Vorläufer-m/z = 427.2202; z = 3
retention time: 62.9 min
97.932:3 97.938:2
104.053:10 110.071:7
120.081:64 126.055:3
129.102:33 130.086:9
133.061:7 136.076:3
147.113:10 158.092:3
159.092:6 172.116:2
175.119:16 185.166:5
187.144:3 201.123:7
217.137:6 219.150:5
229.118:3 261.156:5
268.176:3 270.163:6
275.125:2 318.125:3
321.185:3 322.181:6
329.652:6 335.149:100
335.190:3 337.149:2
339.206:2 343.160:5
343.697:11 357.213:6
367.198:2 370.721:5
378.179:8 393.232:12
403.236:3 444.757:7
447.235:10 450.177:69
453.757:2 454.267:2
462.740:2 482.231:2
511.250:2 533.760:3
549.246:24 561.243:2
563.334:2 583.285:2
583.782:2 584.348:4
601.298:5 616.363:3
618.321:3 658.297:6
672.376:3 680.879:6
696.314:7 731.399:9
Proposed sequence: IKDLNFVDC[+57.0215]R (99%)
Formula: C55H90N16O17S | Calculated monoisotopic mass: 1278.6391 Da | Error: -0.2 ppm | Share of listed intensity explained: 57% | Backbone bonds with an ion: 7 of 9 | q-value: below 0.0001 | From protein: NTF2 domain-containing protein (NEMVEDRAFT_v1g38704, A7RFQ7) | Position in protein: 64-73 | Protein's organism: Nematostella vectensis
Assigned peaks:
120.081 → imm F
158.092 → y1-NH3
175.119 → y1
201.123 → DL-CO internal
229.118 → DL internal
275.125 → y4++
318.125 → y2-NH3
335.149 → y2
339.206 → b3-H2O
343.160 → DLN internal
357.213 → b3
450.177 → y3
549.246 → y4
583.782 → y9++
584.348 → b5
696.314 → y5
731.399 → b6

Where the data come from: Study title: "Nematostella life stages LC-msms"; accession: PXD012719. The sample is from Nematostella vectensis. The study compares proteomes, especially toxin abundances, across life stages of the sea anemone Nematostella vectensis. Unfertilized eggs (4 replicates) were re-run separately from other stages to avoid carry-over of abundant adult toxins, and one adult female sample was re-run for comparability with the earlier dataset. The digestion used trypsin. Fragment spectra were generated by HCD and measured on Q Exactive.